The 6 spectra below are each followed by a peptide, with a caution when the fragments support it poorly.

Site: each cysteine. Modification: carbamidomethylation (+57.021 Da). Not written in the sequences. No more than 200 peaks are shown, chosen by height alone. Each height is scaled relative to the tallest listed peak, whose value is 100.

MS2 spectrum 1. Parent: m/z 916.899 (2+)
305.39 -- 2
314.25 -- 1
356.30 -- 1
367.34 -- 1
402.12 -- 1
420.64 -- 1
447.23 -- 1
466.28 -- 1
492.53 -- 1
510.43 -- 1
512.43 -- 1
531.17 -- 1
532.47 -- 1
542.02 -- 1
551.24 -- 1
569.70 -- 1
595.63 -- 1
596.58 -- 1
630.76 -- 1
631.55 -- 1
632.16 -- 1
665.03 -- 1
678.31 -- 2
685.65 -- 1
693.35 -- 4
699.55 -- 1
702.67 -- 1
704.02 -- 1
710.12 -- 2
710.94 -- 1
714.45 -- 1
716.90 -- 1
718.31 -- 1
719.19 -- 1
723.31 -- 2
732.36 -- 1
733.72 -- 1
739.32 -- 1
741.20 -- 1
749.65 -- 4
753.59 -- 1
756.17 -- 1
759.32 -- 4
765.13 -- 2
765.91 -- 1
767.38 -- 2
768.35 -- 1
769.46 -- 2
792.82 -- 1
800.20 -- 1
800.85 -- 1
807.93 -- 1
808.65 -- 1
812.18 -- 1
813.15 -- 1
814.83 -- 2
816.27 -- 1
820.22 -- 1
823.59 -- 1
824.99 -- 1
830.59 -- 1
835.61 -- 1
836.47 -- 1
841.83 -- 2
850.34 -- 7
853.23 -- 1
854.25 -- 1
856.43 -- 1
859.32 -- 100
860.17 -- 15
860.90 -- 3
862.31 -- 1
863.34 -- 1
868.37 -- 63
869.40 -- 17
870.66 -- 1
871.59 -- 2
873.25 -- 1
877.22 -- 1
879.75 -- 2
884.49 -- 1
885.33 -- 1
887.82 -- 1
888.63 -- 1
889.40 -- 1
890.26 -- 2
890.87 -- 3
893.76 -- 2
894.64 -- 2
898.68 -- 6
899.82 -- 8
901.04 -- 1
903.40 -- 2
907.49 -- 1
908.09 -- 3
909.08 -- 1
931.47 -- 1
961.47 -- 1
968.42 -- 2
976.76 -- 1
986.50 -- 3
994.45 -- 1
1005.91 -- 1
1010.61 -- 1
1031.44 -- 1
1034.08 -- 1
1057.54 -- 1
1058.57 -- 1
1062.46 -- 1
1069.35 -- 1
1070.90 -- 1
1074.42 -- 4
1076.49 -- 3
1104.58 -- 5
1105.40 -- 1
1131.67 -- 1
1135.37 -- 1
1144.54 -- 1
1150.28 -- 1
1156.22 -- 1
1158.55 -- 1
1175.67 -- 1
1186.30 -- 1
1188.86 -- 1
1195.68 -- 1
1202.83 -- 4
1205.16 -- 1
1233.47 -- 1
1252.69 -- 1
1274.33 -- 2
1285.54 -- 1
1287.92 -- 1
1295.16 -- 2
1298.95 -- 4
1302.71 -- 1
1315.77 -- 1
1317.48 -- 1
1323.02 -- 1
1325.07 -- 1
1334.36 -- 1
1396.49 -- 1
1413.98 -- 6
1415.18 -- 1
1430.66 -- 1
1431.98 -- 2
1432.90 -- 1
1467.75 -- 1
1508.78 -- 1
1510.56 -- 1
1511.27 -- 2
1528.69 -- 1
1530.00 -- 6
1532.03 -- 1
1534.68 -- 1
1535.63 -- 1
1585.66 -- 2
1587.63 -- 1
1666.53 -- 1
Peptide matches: {"AEVTTEKAS[Phospho]SAEEDGTK": "moderate, 70%", "AEVTTEKASS[Phospho]AEEDGTK": "very low, 25%"}
Too few site-determining ions to place the modification firmly.
Species: Arabidopsis thaliana
Marked peaks (first sequence): 868.37 prec-H3PO4(2+) | 899.82 b9-H3PO4 | 1413.98 b13 | 1104.58 y11-H3PO4 | 1202.83 y11 | 749.65 y7 | 908.09 prec-H2O(2+) | 1105.40 y11-H3PO4 13C | 1415.18 b13 13C

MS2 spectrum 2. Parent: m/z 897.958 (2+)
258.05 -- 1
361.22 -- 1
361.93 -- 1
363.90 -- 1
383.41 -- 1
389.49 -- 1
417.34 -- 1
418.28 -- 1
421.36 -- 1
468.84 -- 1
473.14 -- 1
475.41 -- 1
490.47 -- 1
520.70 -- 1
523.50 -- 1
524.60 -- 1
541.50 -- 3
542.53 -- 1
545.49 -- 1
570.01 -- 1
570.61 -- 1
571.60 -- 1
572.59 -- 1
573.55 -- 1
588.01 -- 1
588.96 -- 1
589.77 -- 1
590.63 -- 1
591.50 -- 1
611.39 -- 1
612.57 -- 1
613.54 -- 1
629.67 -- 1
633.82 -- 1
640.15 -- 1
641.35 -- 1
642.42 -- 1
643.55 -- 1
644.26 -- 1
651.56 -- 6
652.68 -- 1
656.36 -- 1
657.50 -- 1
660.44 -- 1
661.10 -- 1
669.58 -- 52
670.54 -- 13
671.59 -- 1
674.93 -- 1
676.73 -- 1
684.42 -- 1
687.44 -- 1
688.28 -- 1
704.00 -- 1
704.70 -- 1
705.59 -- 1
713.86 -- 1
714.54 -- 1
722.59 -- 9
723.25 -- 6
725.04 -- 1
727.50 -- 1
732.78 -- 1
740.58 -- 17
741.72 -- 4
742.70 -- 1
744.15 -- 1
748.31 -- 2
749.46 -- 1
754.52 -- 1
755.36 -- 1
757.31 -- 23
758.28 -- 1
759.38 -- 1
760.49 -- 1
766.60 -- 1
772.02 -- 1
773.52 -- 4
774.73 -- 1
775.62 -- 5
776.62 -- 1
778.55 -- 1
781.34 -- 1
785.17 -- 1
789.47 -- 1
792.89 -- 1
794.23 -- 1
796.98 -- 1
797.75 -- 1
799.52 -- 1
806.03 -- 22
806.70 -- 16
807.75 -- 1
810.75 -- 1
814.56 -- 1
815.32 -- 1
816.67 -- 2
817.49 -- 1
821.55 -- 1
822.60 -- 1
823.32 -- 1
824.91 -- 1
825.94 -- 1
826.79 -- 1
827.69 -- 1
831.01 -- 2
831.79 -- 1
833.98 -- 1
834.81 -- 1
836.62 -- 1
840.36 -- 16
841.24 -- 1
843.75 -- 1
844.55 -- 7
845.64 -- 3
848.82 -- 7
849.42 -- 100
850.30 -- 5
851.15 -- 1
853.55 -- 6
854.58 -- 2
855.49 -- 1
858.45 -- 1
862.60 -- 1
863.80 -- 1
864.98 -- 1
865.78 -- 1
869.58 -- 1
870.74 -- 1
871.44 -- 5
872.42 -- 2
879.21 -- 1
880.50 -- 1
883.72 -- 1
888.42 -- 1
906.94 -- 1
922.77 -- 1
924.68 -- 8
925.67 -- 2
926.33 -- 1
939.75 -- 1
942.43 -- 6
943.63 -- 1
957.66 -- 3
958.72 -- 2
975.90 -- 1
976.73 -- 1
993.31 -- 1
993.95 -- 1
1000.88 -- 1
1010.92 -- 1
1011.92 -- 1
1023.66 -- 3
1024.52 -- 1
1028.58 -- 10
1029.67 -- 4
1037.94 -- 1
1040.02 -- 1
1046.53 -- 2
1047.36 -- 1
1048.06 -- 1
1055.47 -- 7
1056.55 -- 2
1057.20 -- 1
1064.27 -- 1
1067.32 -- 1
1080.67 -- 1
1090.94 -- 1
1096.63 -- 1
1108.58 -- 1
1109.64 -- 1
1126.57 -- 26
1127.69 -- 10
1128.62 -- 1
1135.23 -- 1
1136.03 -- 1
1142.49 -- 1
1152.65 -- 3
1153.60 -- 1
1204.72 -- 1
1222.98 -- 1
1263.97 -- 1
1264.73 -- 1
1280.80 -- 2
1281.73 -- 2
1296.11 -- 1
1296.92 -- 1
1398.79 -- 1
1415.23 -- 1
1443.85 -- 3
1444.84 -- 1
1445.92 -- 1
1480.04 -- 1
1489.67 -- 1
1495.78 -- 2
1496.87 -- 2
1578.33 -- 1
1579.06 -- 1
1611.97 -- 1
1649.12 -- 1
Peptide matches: {"SPS[Phospho]YKEVALAPPGSIAK": "moderate, 70%", "S[Phospho]PSYKEVALAPPGSIAK": "very low, 25%"}
Too few site-determining ions to place the modification firmly.
Species: Arabidopsis thaliana
Marked peaks (first sequence): 849.42 prec-H3PO4(2+) | 669.58 y7 | 1126.57 b10 | 757.31 y15-H3PO4(2+) | 740.58 y8 | 670.54 y7 13C | 1028.58 b10-H3PO4 | 1127.69 b10 13C | 722.59 y14(2+) | 924.68 y10 | 1055.47 b9 | 844.55 b8-H3PO4 | 942.43 b8 | 651.56 y7-H2O | 853.55 y9 | 871.44 b7 | 773.52 b7-H3PO4 | 1029.67 b10-H3PO4 13C | 741.72 y8 13C | 1023.66 y11 | 845.64 b8-H3PO4 13C | 1152.65 y12 | 1443.85 y14 | 957.66 b9-H3PO4 | 925.67 y10 13C | 1056.55 b9 13C | 854.58 y9 13C | 872.42 b7 13C | 958.72 b9-H3PO4 13C | 1153.60 y12 13C | 652.68 y7-H2O 13C | 943.63 b8 13C | 1444.84 y14 13C | 1024.52 y11 13C

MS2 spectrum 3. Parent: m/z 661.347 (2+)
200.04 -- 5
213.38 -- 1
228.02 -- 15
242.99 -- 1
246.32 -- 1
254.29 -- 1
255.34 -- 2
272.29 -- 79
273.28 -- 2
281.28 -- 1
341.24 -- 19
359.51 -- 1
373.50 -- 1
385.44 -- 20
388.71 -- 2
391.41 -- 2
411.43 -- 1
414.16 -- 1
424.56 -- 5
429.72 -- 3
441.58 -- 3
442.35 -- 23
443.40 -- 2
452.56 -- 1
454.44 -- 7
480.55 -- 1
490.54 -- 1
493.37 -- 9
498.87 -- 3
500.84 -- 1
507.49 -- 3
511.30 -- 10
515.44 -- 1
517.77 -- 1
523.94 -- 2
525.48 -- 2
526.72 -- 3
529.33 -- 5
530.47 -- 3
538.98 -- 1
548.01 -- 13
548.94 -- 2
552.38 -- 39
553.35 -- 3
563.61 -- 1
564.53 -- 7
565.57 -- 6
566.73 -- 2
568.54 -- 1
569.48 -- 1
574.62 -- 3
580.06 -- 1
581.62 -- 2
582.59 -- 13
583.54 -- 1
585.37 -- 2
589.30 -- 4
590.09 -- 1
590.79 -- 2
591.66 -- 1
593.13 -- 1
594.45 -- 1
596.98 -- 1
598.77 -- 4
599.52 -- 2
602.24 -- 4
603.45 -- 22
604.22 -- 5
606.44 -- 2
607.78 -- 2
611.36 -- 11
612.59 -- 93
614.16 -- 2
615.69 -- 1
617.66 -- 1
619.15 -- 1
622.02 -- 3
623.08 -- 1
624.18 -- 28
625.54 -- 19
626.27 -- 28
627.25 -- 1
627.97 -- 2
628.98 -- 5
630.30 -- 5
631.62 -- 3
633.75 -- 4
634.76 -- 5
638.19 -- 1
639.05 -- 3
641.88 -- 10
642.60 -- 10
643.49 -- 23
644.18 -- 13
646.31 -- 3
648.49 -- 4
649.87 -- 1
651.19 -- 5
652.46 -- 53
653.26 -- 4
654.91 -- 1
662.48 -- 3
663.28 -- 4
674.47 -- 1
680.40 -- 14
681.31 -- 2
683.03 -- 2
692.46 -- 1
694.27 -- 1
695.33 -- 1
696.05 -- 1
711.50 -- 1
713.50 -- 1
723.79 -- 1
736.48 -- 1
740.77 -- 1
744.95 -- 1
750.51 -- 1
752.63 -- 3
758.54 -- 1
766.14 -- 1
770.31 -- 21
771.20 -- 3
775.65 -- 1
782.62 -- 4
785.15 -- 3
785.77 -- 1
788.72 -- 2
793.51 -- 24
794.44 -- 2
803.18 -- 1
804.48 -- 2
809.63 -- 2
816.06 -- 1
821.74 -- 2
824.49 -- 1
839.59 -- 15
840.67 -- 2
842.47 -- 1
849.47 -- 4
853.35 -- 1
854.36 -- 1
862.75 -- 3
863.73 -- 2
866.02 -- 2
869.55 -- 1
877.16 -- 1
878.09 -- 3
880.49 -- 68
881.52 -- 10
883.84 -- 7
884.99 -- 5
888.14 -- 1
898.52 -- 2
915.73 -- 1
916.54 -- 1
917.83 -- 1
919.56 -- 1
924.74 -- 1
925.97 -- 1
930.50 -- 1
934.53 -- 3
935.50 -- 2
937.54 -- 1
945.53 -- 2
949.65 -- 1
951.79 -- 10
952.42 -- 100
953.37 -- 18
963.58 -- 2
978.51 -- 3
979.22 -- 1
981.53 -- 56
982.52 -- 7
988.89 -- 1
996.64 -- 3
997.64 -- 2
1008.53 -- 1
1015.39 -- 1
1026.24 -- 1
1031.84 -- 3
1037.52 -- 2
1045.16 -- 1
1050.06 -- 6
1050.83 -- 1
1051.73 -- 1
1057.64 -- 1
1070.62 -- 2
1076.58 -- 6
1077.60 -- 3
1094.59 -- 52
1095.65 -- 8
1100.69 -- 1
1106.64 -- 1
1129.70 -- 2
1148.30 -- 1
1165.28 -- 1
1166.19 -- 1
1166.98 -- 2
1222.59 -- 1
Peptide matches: {"GLVDSGIS[Phospho]KIPR": "low, 55%", "VDTNVLS[Phospho]KIPR": "low, 45%"}
Different peptides fit this precursor.
Marked peaks (first sequence): 952.42 b10-H3PO4 | 612.59 prec-H3PO4(2+) | 272.29 y2 | 652.46 prec-H2O(2+) | 793.51 y6 | 385.44 y3 or b4 | 953.37 b10-H3PO4 13C | 839.59 b9-H3PO4 or y8-H3PO4 | 680.40 y5 | 582.59 y5-H3PO4 | 511.30 b6-H2O | 642.60 b7 | 454.44 b5-H2O | 529.33 b6 | 752.63 y7-H3PO4 | 681.31 y5 13C | 794.44 y6 13C | 583.54 y5-H3PO4 13C

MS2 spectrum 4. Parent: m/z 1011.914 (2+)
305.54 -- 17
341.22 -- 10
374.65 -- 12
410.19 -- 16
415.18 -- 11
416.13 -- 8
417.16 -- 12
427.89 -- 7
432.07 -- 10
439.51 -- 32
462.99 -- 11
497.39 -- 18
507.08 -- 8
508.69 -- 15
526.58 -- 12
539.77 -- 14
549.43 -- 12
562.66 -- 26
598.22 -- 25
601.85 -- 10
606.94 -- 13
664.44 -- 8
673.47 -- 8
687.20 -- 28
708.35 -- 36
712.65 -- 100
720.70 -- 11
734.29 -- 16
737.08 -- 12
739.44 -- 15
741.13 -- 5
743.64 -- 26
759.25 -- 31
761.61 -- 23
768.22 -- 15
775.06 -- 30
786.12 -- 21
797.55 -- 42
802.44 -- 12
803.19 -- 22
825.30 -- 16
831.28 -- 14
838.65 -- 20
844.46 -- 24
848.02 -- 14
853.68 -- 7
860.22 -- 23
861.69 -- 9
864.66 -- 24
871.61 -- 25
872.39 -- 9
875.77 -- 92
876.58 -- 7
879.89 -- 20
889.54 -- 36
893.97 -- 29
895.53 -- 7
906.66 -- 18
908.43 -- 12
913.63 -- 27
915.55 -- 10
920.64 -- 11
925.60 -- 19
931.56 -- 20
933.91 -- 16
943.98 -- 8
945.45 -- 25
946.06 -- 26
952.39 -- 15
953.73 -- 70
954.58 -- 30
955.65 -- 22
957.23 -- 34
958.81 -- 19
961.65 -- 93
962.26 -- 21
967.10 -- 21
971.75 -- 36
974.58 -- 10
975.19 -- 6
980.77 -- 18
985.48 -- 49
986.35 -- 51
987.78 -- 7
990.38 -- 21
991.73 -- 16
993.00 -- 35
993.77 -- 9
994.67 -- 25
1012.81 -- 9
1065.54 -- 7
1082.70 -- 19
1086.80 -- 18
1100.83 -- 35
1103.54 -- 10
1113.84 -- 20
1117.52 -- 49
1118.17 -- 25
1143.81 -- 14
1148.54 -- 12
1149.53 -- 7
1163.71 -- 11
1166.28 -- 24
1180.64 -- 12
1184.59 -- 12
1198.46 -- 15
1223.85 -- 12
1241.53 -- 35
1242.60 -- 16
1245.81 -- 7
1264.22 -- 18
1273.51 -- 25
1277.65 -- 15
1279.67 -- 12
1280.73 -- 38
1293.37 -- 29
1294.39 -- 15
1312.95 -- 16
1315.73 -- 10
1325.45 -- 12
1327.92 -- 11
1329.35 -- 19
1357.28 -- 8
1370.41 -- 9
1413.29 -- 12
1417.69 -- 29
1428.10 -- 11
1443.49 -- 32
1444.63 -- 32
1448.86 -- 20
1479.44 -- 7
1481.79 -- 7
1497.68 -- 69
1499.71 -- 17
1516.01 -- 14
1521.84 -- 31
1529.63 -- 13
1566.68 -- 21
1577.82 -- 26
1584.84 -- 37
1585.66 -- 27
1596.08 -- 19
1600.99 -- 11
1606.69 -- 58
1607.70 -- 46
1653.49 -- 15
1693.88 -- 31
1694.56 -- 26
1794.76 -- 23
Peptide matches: {"NSQSYYYNQYSVSS[Phospho]PR": "high, 85%", "NSQSYYYNQYSVS[Phospho]SPR": "very low, 10%"}
Too few site-determining ions to place the modification firmly.
Formula: C85H120N23O33P | Monoisotopic mass: 2021.8157 Da | Cleavages seen: 9 of 15 | Species: Arabidopsis thaliana
Marked peaks (first sequence): 712.65 y6 | 875.77 y7 | 1497.68 b12 | 1606.69 y12 | 1117.52 y9 | 1607.70 y12 13C | 1280.73 y10 | 1584.84 b13 | 889.54 b7-NH3 | 1443.49 y11 | 1444.63 y11 13C | 439.51 y3 | 1693.88 y13 | 1585.66 b13 13C | 743.64 b6 | 906.66 b7 | 1148.54 b9 | 417.16 b4 | 341.22 y3-H3PO4 | 1149.53 b9 13C | 876.58 y7 13C

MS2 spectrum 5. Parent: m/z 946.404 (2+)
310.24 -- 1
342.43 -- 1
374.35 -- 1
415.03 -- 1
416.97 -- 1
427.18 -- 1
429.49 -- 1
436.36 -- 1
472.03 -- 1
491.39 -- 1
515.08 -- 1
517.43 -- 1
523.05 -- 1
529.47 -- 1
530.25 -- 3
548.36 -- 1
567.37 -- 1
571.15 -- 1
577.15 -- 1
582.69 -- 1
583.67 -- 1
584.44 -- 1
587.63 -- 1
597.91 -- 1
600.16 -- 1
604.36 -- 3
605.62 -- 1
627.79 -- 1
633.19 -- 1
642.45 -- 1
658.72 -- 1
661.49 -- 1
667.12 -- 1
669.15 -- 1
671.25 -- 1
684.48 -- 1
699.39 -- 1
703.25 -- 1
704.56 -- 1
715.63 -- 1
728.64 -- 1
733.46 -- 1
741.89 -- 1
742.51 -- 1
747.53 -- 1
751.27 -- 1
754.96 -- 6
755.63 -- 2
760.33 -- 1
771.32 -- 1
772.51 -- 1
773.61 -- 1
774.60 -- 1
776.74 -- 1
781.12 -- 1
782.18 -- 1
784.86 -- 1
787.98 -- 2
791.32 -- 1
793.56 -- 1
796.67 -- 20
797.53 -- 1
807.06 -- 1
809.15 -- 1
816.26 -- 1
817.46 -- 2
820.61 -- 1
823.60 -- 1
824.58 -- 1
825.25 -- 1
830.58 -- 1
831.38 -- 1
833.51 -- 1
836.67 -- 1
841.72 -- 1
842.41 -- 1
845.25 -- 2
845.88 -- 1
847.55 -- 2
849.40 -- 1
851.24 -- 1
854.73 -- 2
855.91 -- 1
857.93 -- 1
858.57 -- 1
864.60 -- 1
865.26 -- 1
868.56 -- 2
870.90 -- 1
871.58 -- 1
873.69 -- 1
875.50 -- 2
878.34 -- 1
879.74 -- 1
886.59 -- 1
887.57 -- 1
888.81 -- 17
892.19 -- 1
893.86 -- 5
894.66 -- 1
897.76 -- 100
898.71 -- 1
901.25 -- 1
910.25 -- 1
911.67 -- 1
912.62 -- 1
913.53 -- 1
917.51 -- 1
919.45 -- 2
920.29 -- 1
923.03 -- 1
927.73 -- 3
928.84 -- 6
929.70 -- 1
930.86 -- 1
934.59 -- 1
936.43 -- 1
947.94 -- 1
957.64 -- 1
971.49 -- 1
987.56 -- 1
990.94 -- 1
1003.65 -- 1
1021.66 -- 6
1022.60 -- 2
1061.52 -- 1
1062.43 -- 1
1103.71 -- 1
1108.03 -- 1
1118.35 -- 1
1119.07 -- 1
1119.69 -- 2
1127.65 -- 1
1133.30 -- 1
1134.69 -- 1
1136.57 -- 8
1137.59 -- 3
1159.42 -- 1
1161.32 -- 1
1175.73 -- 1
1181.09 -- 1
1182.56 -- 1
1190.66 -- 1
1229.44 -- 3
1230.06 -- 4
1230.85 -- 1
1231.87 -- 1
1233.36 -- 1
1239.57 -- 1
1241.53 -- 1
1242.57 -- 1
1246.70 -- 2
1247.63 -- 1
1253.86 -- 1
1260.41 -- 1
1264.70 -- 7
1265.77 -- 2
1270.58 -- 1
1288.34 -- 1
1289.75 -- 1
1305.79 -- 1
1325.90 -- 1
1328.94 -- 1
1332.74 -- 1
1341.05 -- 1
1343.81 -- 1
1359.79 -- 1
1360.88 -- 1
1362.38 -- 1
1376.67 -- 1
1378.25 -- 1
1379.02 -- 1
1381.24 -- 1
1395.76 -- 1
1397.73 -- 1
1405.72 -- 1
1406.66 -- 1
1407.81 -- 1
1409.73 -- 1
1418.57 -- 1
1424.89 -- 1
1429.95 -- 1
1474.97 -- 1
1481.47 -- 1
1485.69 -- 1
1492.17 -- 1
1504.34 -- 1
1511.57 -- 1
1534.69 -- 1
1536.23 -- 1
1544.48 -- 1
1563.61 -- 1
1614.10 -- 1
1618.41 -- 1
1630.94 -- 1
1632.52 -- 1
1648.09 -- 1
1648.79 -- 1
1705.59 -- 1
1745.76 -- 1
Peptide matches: {"SDT[Phospho]MIKDSSNESQEIK": "high, 90%", "S[Phospho]DTMIKDSSNESQEIK": "very low, 10%"}
Too few site-determining ions to place the modification firmly.
Formula: C72H123N20O35PS | Monoisotopic mass: 1890.7918 Da | Cleavages seen: 5 of 15 | Species: Arabidopsis thaliana
Marked peaks (first sequence): 897.76 prec-H3PO4(2+) | 796.67 y14-H3PO4(2+) | 1136.57 y10 | 1264.70 y11 | 754.96 y13(2+) | 1021.66 y9 | 893.86 y15-H2O(2+) | 530.25 b5-H3PO4 | 1137.59 y10 13C | 604.36 y5 | 1265.77 y11 13C | 1022.60 y9 13C

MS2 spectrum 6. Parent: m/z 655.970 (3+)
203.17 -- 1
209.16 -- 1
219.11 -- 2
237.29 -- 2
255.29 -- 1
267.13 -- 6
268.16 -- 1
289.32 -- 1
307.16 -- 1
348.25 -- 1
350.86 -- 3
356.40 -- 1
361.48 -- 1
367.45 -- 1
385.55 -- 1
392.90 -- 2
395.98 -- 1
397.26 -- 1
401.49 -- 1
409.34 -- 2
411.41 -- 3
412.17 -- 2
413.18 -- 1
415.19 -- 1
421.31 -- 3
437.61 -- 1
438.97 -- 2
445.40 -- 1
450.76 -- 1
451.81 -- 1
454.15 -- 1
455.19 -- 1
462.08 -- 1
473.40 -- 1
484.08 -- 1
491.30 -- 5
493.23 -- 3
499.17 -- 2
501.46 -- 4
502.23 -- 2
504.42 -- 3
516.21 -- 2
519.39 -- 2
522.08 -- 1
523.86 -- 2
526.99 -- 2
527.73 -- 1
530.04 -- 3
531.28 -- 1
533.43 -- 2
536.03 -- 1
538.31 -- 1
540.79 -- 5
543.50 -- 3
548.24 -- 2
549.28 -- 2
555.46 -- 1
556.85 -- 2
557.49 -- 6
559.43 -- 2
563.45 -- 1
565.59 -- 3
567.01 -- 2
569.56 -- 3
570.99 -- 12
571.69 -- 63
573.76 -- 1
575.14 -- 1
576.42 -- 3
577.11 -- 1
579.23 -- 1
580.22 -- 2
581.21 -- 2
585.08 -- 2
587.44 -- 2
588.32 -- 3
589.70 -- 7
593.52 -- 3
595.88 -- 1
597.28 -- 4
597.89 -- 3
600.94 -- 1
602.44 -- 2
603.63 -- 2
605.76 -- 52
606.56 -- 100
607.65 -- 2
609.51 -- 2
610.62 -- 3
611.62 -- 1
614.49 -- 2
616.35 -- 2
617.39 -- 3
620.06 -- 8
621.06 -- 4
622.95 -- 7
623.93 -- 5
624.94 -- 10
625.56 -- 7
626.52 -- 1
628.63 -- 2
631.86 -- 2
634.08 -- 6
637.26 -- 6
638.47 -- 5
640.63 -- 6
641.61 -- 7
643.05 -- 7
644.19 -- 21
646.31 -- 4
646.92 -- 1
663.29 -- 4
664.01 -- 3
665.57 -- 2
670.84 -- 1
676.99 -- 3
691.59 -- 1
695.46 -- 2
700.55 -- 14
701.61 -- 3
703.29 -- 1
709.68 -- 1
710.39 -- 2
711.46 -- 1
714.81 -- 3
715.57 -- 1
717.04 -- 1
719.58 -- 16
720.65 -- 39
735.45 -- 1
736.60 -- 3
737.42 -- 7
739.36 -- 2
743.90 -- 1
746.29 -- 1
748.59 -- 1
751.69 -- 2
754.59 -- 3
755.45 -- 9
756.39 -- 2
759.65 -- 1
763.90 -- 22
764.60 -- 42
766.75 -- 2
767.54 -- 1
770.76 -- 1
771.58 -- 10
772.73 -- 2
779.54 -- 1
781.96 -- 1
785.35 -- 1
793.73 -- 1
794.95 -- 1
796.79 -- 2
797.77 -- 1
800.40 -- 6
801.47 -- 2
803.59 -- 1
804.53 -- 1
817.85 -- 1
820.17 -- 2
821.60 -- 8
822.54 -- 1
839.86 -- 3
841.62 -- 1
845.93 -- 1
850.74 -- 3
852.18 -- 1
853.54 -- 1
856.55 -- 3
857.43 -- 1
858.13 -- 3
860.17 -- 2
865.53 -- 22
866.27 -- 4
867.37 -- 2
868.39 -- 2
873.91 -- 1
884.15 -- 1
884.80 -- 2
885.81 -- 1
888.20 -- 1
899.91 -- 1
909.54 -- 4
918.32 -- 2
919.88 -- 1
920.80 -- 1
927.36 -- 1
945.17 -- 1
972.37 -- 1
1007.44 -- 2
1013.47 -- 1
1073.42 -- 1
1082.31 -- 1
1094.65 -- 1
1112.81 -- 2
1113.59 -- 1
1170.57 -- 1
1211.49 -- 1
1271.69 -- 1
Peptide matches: {"VHTTTTLAIM[Oxidation]T[Phospho]S[Phospho]TTRR": "low, 50%", "VHTTTTLAIM[Oxidation]TS[Phospho]TT[Phospho]RR": "very low, 10%", "VHTTTTLAIM[Oxidation]TS[Phospho]T[Phospho]TRR": "very low, 5%", "VHTTTTLAIM[Oxidation]T[Phospho]STT[Phospho]RR": "very low, 5%", "something unlisted": "very low, 30%"}
Too few site-determining ions to place the modification firmly.
Marked peaks (first sequence): 606.56 y9(2+) | 571.69 y8(2+) | 764.60 y12(2+) | 865.53 y14(2+) | 700.55 y5 | 624.94 b11-H2O(2+) | 755.45 y12-H2O(2+) | 663.29 y10(2+) | 701.61 y5 13C | 602.44 y5-H3PO4 | 219.11 b2-H2O

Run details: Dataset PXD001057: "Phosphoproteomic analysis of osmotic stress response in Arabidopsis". organism=Arabidopsis thaliana. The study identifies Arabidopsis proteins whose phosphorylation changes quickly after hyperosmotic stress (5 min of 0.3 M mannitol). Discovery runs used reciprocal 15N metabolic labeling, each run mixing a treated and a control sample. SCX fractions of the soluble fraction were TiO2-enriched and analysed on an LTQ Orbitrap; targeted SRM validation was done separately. The peptides were measured on LTQ Orbitrap. MS2 resolution: low (0.5 m/z tolerance).